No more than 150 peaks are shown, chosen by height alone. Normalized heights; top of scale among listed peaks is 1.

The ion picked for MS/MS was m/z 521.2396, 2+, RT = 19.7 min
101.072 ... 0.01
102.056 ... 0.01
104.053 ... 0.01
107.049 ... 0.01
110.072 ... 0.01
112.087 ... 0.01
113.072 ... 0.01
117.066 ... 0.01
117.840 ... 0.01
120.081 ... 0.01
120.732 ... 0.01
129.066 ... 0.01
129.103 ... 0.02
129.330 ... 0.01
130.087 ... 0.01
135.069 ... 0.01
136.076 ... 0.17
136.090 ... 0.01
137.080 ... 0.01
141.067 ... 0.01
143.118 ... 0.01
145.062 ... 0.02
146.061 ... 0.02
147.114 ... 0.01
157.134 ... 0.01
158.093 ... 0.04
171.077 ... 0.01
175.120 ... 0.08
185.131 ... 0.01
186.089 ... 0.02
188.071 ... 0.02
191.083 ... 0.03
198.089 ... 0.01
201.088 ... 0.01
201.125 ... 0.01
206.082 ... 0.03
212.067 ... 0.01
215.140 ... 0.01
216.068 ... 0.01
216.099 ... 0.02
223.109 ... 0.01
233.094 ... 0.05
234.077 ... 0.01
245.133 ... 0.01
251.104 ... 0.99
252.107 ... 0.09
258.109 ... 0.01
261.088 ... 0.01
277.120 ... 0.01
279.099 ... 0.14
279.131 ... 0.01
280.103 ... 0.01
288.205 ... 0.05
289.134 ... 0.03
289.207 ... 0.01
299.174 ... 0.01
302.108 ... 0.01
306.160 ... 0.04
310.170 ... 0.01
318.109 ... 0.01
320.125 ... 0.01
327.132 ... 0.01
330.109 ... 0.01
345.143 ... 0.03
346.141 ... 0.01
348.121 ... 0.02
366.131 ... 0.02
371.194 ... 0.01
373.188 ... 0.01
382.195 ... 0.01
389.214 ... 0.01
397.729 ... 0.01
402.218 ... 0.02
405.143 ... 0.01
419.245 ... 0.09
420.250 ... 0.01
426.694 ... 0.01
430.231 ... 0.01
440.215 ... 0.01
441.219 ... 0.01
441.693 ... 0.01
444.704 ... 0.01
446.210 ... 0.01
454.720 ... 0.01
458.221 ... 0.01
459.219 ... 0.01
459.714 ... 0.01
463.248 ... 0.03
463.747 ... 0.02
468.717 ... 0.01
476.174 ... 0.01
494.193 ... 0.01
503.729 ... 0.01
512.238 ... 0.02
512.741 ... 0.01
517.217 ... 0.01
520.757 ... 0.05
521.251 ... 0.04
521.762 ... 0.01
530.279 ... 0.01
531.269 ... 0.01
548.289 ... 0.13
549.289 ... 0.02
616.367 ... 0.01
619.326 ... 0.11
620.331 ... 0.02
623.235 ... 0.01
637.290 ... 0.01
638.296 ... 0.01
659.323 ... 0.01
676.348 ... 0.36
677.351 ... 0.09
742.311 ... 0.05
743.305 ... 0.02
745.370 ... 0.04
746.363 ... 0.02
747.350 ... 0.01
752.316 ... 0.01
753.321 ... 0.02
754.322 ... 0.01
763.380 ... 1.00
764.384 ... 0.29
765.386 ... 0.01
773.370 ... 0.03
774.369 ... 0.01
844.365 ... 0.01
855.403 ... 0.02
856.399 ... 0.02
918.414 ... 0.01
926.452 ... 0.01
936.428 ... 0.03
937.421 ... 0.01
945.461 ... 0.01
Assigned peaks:
* 175.12 = y1
* 306.16 = y2
* 419.25 = y3
* 548.29 = y4
* 619.33 = y5
* 310.17 = y5 2+
* 676.35 = y6
* 763.38 = y7
* 382.20 = y7 2+
* 926.45 = y8
* 279.10 = b2
* 366.13 = b3
* 494.19 = b5
* 623.24 = b6
* 158.09 = y1-NH3
* 289.13 = y2-NH3
* 402.22 = y3-NH3
* 530.28 = y4-H2O
* 659.32 = y6-NH3
* 745.37 = y7-H2O
* 373.19 = y7-H2O 2+
* 454.72 = y8-H2O 2+
* 261.09 = b2-H2O
* 348.12 = b3-H2O
* 405.14 = b4-H2O
* 251.10 = a2
* 512.24 = precursor-H2O 2+
* 101.07 = int. GA-CO
* 117.07 = int. SG-CO
* 129.07 = int. GA
* 145.06 = int. SG
* 198.09 = int. SGA-H2O
* 201.09 = int. AE
* 216.10 = int. SGA
* 245.13 = int. IM
* 258.11 = int. GAE
* 345.14 = int. SGAE
* 371.19 = int. GAEI
* 102.06 = immonium E
* 104.05 = immonium M
* 112.09 = immonium R-NH3
* 136.08 = immonium Y
* 137.08 = immonium Y iso1
* 252.11 = a2 iso1
* 280.10 = b2 iso1
* 420.25 = y3 iso1
* 512.74 = precursor-H2O 2+ iso1
* 549.29 = y4 iso1
* 620.33 = y5 iso1
* 677.35 = y6 iso1
* 764.38 = y7 iso1
* 765.39 = y7 iso2
Top hit: DYSGAEIMR (firm, 99%)
Calculated monoisotopic mass: 1040.4597 Da | Precursor neutral mass: 1040.465 Da | Termini: one end was not made by the enzyme

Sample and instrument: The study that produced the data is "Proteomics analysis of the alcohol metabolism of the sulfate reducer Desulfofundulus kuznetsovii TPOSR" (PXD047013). Derived from Desulfofundulus sp. TPOSR. Proteolysis was carried out with trypsin. How were the spectra acquired? On Orbitrap Exploris 480, using HCD.